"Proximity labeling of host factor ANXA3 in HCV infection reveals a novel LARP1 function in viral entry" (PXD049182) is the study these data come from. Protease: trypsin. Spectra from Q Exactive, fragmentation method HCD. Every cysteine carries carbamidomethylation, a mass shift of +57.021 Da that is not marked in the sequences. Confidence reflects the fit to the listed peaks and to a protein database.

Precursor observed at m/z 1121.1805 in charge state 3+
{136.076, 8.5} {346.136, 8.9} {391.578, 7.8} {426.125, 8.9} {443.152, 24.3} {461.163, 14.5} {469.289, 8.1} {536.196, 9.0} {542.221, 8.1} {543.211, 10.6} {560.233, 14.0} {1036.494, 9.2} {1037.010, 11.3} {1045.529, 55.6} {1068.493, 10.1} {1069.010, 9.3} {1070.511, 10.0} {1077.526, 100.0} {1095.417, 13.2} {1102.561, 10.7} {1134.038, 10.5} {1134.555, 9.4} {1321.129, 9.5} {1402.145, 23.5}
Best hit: SGNSDVYENEIPGGQYTNLHFQAHSM(ox)GLGSK(+8)
ID confidence: 55%
Close rivals: another sequence or form (45%)
Peak labels:
y(5) 469.29
y(20)^2+ 1077.53
y(21)^2+ 1134.04
b(4) 346.14
b(5) 461.16
b(6) 560.23
b(10) 1095.42
y(20)-H2O^2+ 1068.49
y(20)-NH3^2+ 1069.01
b(5)-H2O 443.15
b(6)-H2O 542.22
b(6)-NH3 543.21
internal-YENE 536.20
Imm-Y 136.08